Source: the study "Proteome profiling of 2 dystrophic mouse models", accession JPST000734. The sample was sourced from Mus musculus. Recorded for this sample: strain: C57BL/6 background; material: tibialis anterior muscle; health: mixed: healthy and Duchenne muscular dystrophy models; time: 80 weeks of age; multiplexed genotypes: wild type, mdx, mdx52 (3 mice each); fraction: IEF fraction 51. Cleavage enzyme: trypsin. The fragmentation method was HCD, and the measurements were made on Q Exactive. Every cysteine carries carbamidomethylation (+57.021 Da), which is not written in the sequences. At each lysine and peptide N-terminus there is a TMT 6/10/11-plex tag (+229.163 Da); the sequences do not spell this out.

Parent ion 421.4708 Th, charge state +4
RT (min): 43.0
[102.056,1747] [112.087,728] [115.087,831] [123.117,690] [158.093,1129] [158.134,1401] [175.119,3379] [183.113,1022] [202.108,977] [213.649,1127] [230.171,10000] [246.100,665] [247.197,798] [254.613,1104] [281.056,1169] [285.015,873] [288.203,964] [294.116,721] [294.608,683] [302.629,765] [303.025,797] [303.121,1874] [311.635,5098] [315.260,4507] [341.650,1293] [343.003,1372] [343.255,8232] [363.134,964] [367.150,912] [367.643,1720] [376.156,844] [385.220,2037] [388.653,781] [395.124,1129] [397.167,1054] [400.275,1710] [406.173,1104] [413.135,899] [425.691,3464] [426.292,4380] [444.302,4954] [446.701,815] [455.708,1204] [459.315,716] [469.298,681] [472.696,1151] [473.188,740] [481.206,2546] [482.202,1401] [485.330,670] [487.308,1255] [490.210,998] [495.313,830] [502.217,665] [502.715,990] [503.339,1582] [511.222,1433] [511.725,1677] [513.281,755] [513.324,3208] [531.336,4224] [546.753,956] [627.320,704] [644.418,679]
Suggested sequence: ITSLEVENQNLR, carrying a calcium ion in place of two protons (+37.947 Da) at an undetermined site
Certainty: 90%
Species: Mus musculus
Matched peaks:
102.056  E immonium
112.087  R-NH3 immonium
158.093  y1-NH3
175.119  y1
230.171  tag ion
288.203  y2
315.260  a1
343.255  b1
385.220  y3-NH3
397.167  y6-H2O++
406.173  y6++
426.292  b2-H2O
444.302  b2
446.701  y7-H2O++
455.708  y7++
503.339  a3
511.222  y8-H2O++
511.725  y8-H2O++ iso1
513.281  y4-NH3
513.324  b3-H2O
531.336  b3
627.320  y5-NH3
644.418  b4